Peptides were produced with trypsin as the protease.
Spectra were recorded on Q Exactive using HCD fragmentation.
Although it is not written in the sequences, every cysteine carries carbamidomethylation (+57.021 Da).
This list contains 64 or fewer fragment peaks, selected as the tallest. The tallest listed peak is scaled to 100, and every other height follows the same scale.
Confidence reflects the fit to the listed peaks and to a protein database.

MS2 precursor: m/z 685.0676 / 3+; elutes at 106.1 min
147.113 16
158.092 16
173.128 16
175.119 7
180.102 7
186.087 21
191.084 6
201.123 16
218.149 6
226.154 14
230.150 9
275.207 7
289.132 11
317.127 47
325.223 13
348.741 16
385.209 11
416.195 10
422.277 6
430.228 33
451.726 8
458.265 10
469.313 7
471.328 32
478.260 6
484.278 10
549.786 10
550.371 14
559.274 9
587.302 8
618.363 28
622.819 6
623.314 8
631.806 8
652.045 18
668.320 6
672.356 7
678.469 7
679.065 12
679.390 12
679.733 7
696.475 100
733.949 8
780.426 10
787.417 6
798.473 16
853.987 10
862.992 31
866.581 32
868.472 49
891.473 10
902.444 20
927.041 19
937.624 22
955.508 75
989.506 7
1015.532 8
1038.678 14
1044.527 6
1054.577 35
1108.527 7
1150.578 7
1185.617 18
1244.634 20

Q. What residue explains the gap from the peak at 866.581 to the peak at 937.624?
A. The gap amounts to 71.043; the matching residue is alanine (A) at residue mass 71.037.

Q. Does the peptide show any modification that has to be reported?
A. None.

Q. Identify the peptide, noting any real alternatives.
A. VTKEESIDLTAGIPKPVKK
Estimated probability: 0.99

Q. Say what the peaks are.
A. {"y_1": 147.113, "y_2": 275.207, "y_4": 471.328, "y_6": 696.475, "y_6++": 348.741, "y_8": 866.581, "y_9": 937.624, "y_9++": 469.313, "y_14++": 733.949, "y_15++": 798.473, "y_16++": 862.992, "y_17++": 927.041, "y_17+++": 618.363, "y_18+++": 652.045, "b_2": 201.123, "b_4": 458.265, "b_5": 587.302, "b_7": 787.417, "b_8": 902.444, "b_8++": 451.726, "b_9": 1015.532, "b_12": 1244.634, "b_12++": 622.819, "y_16-H2O++": 853.987, "b_7-H2O++": 385.209, "b_10-H2O++": 549.786, "a_2": 173.128, "prec-H2O+++": 679.065, "prec-NH3+++": 679.390, "internal PK": 226.154, "internal TK": 230.150, "internal KPV": 325.223, "internal PKPV": 422.277, "internal PKPVK": 550.371}
Another precursor seems to contribute: NAMVSPVLEPDAK, charge 2, m/z 685.85; its peaks: b_2 186.087, y_2 218.149, b_3 317.127, b_4 416.195, y_4 430.228, y_5 559.274, y_6 672.356, y_8 868.472, y_9 955.508, y_10 1054.577, y_11 1185.617